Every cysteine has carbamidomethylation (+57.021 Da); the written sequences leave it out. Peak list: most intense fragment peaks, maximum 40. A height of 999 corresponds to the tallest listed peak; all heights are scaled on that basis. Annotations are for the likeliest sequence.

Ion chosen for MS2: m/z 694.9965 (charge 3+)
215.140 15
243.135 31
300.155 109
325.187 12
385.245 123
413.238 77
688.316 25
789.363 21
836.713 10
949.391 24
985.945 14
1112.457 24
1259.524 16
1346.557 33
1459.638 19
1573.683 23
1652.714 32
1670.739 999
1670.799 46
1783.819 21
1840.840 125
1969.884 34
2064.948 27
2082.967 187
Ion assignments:
- 1670.74: y14
- 2082.97: parent
- 1840.84: y16
- 385.25: a4
- 300.16: b3
- 413.24: b4
- 1969.88: y17
- 1346.56: y11
- 1652.71: y14-H2O
- 243.14: b2
- 688.32: y6
- 1112.46: y9
- 949.39: y8
- 1573.68: y13
- 789.36: y7
- 1783.82: y15
- 1459.64: y12
- 1259.52: y10
- 215.14: a2
- 325.19: IPN internal
Plausible peptides:
- LEGIPNLSFYCTGGHFDR - firm
Formula: C93H135N25O28S
Precursor error: +2.3 ppm
Share of listed intensity explained: 95%
Bonds covered: 12 of 17
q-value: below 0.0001
Protein match: Transcriptional regulator, DeoR family (Amuc_0468, B2UNT6)
Protein positions: 126-143
Species: Akkermansia muciniphila
Residues whose order the peaks leave open: G13-R18

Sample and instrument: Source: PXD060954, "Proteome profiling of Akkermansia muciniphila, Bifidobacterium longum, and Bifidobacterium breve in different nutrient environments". Sample: Akkermansia muciniphila ATCC BAA-835. The sample: strain: ATCC BAA-835; treatment: monoculture; medium: BHI base medium; material: cell pellet; time: 24 h. The proteins had been digested by trypsin. Run on timsTOF Pro.